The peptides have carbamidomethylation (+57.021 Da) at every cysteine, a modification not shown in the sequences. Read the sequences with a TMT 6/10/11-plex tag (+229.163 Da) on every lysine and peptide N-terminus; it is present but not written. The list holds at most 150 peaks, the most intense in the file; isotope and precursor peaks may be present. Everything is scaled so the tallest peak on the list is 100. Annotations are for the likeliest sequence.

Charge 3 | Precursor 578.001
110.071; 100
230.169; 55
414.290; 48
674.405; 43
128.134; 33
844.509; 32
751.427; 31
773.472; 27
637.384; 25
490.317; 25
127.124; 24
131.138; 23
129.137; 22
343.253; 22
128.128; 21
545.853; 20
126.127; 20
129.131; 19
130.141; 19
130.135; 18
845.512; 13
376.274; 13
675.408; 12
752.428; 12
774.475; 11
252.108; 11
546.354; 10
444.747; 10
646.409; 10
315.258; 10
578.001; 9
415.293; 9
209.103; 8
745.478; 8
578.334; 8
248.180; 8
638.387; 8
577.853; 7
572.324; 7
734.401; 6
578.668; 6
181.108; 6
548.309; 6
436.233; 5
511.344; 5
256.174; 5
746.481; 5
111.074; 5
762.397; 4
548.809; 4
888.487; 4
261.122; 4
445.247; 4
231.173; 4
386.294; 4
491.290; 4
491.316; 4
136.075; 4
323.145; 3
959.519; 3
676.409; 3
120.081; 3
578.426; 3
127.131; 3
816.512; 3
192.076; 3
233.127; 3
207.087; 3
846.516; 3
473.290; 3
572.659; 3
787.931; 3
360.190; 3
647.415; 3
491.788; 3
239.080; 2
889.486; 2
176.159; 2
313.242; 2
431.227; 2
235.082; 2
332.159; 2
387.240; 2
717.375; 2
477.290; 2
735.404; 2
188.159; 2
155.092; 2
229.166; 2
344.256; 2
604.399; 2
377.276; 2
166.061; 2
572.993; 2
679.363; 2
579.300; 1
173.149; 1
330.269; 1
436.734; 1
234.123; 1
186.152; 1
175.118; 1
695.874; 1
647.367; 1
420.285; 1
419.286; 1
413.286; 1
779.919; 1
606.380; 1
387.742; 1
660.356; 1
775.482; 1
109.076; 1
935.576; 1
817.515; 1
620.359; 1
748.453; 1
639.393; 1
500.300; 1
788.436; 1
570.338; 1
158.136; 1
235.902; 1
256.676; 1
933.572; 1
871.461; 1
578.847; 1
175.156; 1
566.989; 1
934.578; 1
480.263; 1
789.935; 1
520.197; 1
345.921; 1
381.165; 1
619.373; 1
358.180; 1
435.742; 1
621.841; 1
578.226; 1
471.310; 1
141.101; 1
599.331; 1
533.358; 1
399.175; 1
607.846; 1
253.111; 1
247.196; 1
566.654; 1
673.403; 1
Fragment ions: 110.071: H immonium, 230.169: cleaved tag, 414.290: b2, 674.405: b4, 128.134: reporter, 844.509: b6, 751.427: y4, 773.472: b5, 637.384: y3, 490.317: y2, 127.124: reporter, 131.138: reporter, 129.137: reporter, 343.253: b1, 128.128: reporter, 126.127: reporter, 129.131: reporter, 130.141: reporter, 130.135: reporter, 845.512: b6 13C, 376.274: y1, 675.408: b4 13C, 752.428: y4 13C, 774.475: b5 13C, 252.108: internal-HN, 444.747: y5^2, 646.409: a4, 315.258: a1, 578.001: precursor^3, 415.293: b2 13C, 209.103: internal-AH, 745.478: a5, 578.334: precursor^3 13C, 638.387: y3 13C, 572.324: precursor-NH3^3, 734.401: y4-NH3, 578.668: precursor^3 13C2, 181.108: internal-AH-CO, 548.309: b8^2, 436.233: y5-NH3^2, 511.344: b3, 746.481: a5 13C, 111.074: H immonium 13C, 548.809: b8^2 13C, 888.487: y5, 261.122: internal-PY, 445.247: y5^2 13C, 231.173: cleaved tag 13C, 386.294: a2, 491.290: b7^2, 491.316: y2 13C, 136.075: Y immonium, 323.145: internal-AHN, 959.519: y6, 676.409: b4 13C2, 120.081: F immonium, 127.131: reporter, 816.512: a6, 233.127: internal-PY-CO, 846.516: b6 13C2, 473.290: y2-NH3, 572.659: precursor-NH3^3 13C, 360.190: internal-PYV, 647.415: a4 13C, 491.788: b7^2 13C, 889.486: y5 13C, 431.227: internal-APYV, 332.159: internal-APY, 735.404: y4-NH3 13C, 344.256: b1 13C, 377.276: y1 13C, 572.993: precursor-NH3^3 13C2, 436.734: y5-NH3^2 13C, 775.482: b5 13C2, 817.515: a6 13C, 620.359: y3-NH3, 639.393: y3 13C2, 871.461: y5-NH3, 480.263: y6^2, 619.373: y3-H2O, 621.841: b9^2, 399.175: internal-HNF, 253.111: internal-HN 13C
Best match: IAPYVAHNFNK (confidence 99%)
Theoretical neutral mass: 1730.9874 Da
Matched intensity: 87%
Bond coverage: 10 of 10
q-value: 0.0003
Neutral mass: 1730.981 Da
Order not fixed by the main ion series: none

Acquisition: Taxon: Mus musculus. Recorded for this sample: material: CD4+ T cell blasts; extract: streptavidin affinity purification; mixed: p110δ-AviTag vs control pull-down, unstimulated vs TCR-stimulated. Peptides were produced with trypsin as the protease. Peptides were fragmented with HCD and the spectra were recorded on Q Exactive Plus.